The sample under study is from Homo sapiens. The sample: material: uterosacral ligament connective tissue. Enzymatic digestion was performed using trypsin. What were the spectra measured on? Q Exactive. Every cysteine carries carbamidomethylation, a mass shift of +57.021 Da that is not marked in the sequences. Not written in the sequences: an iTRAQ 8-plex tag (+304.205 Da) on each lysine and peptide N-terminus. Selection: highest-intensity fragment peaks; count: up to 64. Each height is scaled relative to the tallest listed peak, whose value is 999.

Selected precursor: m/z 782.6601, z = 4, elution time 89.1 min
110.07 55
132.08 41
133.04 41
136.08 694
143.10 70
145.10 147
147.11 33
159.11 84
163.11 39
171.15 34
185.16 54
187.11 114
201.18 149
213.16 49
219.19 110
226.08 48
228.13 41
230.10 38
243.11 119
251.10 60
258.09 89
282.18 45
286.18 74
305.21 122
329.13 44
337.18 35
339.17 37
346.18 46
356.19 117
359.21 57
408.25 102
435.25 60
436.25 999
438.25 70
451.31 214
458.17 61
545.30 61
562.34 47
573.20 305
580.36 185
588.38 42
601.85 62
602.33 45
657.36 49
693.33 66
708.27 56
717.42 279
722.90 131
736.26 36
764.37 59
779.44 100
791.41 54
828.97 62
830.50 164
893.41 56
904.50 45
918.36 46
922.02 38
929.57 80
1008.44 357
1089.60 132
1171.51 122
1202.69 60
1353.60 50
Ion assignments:
451.31,y1 +K
580.36,y2 +E
717.42,y3 +H
359.21,y3(2+)
830.50,y4 +L
929.57,y5 +V
1089.60,y6 +C
545.30,y6(2+)
1202.69,y7 +L
601.85,y7(2+)
722.90,y9(2+) +NQ
779.44,y10(2+) +L
828.97,y11(2+) +V
922.02,y13(2+) +SV
436.25,b1 +M
693.33,b3 +PC
764.37,b4 +A
893.41,b5 +E
1008.44,b6 +D
1171.51,b7 +Y
562.34,y2-18
657.36,y8-17(2+)
1353.60,b9-18
408.25,a1
159.11,SV-28 internal
185.16,VL-28 internal
187.11,SV internal
213.16,VL internal
228.13,LN internal
230.10,PC-28 internal
243.11,NQ internal
258.09,PC internal
286.18,SVV internal
329.13,PCA internal
356.19,LNQ internal
458.17,PCAE internal
573.20,PCAED internal
736.26,PCAEDY internal
110.07,imm(H)
133.04,imm(C(cam))
136.08,imm(Y)
305.21,cleaved tag
Candidate sequences:
* MPCAEDYLSVVLNQLCVLHEK selected as M+1 (90%)
Modified residues: only the fixed ones | Molecular formula: C123[13C]14H224N34[15N]2O40S3 | Neutral mass: 3126.611 Da (M+1 peak) | Residues the ladder does not order: P2-C3, S9-V10, N13-Q14